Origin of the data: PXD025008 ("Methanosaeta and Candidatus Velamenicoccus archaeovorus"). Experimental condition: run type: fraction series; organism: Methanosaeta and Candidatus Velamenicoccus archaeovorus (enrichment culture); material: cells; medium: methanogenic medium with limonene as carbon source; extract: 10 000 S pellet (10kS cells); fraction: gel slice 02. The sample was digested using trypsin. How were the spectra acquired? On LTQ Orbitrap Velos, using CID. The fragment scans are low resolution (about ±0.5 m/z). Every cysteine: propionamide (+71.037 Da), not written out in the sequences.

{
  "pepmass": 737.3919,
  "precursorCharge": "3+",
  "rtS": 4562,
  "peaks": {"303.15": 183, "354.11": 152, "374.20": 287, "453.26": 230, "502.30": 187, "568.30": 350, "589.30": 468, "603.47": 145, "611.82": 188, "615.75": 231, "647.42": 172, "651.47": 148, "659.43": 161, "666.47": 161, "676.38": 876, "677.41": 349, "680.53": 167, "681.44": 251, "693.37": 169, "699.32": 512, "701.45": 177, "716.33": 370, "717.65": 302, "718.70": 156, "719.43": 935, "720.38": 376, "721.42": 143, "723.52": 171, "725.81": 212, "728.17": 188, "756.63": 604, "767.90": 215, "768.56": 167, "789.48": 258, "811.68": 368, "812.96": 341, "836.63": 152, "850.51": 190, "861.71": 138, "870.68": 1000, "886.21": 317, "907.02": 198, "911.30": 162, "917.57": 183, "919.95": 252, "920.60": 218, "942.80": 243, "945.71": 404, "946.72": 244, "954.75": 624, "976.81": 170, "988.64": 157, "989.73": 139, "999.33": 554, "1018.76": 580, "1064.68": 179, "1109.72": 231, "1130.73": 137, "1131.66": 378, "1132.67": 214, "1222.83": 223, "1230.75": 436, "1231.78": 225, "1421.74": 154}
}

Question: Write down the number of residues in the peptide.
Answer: Residues: 20.

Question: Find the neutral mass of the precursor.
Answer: Result 2209.154 Da; calc: (m/z − 1.00728) × 3.

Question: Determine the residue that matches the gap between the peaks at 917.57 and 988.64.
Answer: With a residue mass of 71.04, alanine (A) matches the gap of 71.07.

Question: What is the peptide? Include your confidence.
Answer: EELVDLPAELIAQISSQAQR (prob. 99%)

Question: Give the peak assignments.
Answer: y2+ 303.15; b3-H2O+ 354.11; y3+ 374.20; b4-H2O+ 453.26; y4+ 502.30; b5-H2O+ 568.30; y5+ 589.30; b11++ 611.82; b12++ 647.42; y6+ 676.38; y6+ 13C 677.41; b6-H2O+ 681.44; b6+ 699.32; y14++ 756.63; b14++ 767.90; y7+ 789.48; b15++ 811.68; y15++ 812.96; y16++ 870.68; y8+ 917.57; y17++ 919.95; b18-H2O++ 945.71; b18++ 954.75; y18++ 976.81; y9+ 988.64; b19++ 1018.76; b10+ 1109.72; b13+ 1421.74

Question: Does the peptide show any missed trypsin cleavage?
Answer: Missed cleavages: none.

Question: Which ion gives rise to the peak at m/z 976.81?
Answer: The annotation at m/z 976.81 is y18++, which stands for the last 18 residues (LVDLPAELIAQISSQAQR), charge 2+.

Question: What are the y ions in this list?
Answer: y2, y3, y4, y5, y6, y7, y8, y9, y14, y15, y16, y17 and y18.